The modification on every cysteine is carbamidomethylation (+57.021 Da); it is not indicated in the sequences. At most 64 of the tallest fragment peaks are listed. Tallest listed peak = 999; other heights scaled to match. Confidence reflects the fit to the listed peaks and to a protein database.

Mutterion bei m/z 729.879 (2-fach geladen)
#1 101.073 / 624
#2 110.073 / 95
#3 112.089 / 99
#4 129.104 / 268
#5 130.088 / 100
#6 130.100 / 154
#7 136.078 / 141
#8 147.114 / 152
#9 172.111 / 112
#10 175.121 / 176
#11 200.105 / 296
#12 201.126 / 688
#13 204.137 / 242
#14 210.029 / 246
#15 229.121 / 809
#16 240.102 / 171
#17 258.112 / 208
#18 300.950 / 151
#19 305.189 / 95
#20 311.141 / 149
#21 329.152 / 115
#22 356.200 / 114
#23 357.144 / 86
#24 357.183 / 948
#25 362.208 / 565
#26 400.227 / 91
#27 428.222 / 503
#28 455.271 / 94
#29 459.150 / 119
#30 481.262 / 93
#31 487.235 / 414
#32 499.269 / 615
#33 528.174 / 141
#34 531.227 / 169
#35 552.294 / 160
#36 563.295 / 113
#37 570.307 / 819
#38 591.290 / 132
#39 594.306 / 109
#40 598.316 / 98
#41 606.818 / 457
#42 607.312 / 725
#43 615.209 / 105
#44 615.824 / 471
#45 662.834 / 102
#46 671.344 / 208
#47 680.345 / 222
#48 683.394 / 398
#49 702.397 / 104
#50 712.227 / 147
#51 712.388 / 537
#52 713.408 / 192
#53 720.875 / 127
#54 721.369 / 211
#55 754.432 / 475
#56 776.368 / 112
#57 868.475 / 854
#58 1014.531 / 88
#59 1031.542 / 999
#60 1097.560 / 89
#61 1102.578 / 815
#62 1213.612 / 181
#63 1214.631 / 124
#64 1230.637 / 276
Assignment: VEQAYNAIAHGTGK (high, 99%)
Formula: C63H99N19O21
Calculated mass: 1457.7263 Da
Share of listed intensity explained: 80%
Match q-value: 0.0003
Organism: Carnobacterium divergens
Measured neutral mass: 1457.743 Da
Fragment matches: y1 at 147.114; y2 at 204.137; y3 at 305.189; y4 at 362.208; y5 at 499.269; y6 at 570.307; y7 at 683.394; y8 at 754.432; y9 at 868.475; y10 at 1031.542; y11 at 1102.578; y12 at 1230.637; y12++ at 615.824; y13++ at 680.345; b2 at 229.121; b3 at 357.183; b4 at 428.222; b5 at 591.290; b7 at 776.368; b10 at 1097.560; y1-H2O at 129.104; y1-NH3 at 130.088; y5-H2O at 481.262; y6-H2O at 552.294; y12-NH3 at 1213.612; y12-H2O++ at 606.818; y12-NH3++ at 607.312; y13-H2O++ at 671.344; a2 at 201.126; a4 at 400.227; parent-H2O++ at 720.875; parent-NH3++ at 721.369; internal-QA-CO at 172.111; internal-QA at 200.105; internal-EQ-H2O at 240.102; internal-EQ at 258.112; internal-EQA-H2O at 311.141; internal-EQA at 329.152; imm(Q) at 101.073; imm(H) at 110.073; imm(Y) at 136.078

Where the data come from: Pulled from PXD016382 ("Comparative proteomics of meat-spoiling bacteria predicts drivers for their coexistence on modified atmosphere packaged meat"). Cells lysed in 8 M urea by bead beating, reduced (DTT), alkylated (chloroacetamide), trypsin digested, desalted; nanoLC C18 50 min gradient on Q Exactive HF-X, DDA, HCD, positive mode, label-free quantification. Experimental condition: material: bacterial cells; medium: meat simulation medium; time: exponential growth phase. The protein sample was treated with trypsin for digestion. The instrument in this experiment was Q Exactive HF-X; ions were fragmented by HCD.